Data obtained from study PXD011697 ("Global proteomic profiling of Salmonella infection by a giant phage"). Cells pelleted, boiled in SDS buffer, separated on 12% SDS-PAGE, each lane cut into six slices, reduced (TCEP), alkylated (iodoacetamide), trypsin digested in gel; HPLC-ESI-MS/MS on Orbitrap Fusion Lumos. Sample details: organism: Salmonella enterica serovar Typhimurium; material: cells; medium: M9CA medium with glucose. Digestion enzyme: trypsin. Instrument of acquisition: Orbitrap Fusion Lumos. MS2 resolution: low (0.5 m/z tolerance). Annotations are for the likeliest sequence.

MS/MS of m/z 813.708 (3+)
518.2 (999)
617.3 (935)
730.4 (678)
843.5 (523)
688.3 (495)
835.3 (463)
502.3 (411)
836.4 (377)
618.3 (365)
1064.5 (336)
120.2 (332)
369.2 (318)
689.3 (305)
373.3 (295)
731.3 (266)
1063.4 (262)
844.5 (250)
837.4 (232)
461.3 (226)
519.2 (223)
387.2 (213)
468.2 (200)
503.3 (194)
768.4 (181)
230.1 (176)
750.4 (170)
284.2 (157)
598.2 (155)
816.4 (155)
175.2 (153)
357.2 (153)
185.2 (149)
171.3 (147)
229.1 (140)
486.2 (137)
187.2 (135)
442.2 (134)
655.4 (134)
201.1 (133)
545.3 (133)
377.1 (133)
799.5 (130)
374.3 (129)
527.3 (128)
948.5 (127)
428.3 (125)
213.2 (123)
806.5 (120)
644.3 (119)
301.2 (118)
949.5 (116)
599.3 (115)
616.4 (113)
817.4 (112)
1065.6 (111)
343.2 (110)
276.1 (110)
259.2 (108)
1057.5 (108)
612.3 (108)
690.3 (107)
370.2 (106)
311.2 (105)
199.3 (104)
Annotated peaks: y1 +R at 175.2 | y2 +T at 276.1 | y3 +P at 373.3 | y3^2+ at 187.2 | y4 +E at 502.3 | y5 +D at 617.3 | y6 +A at 688.3 | y7 +F at 835.3 | y8 +L at 948.5 | y9 +D at 1063.4 | b3 +EEQ at 387.2 | b4 +V at 486.2 | b7 +C[+57.0215]GL at 816.4 | b3-H2O at 369.2 | b4-H2O at 468.2 | b2 or y2-NH3 at 259.2 | imm. F at 120.2 | b3-H2O M+1 at 370.2 | y5 M+1 at 618.3
Top hit: EEQVC[+57.0215]GLFNDAIDLFADEPTR (confidence 99%)
Modified residues: carbamidomethylation on C5 | Intensity explained: 37% | Bonds covered: 12 of 20 | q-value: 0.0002 | Neutral mass: 2438.102 Da